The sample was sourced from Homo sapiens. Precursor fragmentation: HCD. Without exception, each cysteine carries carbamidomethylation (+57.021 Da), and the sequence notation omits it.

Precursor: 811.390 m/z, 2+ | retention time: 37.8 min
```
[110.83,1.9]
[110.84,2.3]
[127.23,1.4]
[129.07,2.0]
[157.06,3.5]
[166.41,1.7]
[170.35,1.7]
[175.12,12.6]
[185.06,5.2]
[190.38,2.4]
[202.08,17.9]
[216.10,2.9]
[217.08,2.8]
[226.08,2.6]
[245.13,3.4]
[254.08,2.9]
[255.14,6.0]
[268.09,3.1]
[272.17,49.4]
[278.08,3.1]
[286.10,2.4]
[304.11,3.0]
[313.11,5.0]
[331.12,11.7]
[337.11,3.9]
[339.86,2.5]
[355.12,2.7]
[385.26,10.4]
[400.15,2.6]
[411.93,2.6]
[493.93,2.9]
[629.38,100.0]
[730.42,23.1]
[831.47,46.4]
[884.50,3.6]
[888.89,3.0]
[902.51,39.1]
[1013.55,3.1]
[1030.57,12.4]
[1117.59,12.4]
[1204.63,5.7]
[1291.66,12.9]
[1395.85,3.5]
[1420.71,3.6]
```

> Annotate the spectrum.
y1 +R = 175.12 | y2 +P = 272.17 | y3 +L = 385.26 | y5 +PF = 629.38 | y6 +T = 730.42 | y7 +T = 831.47 | y8 +A = 902.51 | y9 +Q = 1030.57 | y10 +S = 1117.59 | y11 +S = 1204.63 | y12 +S = 1291.66 | y13 +E = 1420.71 | b2 +NS = 202.08 | b3 +E = 331.12 | y2-NH3 = 255.14 | y8-H2O = 884.50 | y9-NH3 = 1013.55 | b2-NH3 = 185.06 | b3-H2O = 313.11 | b4-H2O = 400.15 | int. SQ = 216.10 | int. SE = 217.08 | int. PF = 245.13 | int. SES-H2O = 286.10 | int. SES = 304.11

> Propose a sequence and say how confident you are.
NSESSSQATTPFLPR (prob. 99%)

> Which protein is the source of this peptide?
Butyrophilin-like protein 8 (BTNL8, Q6UX41), residues 483 to 497.

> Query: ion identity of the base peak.
m/z 629.38 = y5; the last 5 residues (PFLPR), charge 1+.

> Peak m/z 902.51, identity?
What appears at m/z 902.51 is y8, namely the last 8 residues (ATTPFLPR), charge 1+.

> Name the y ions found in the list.
y1, y2, y3, y5, y6, y7, y8, y9, y10, y11, y12 and y13.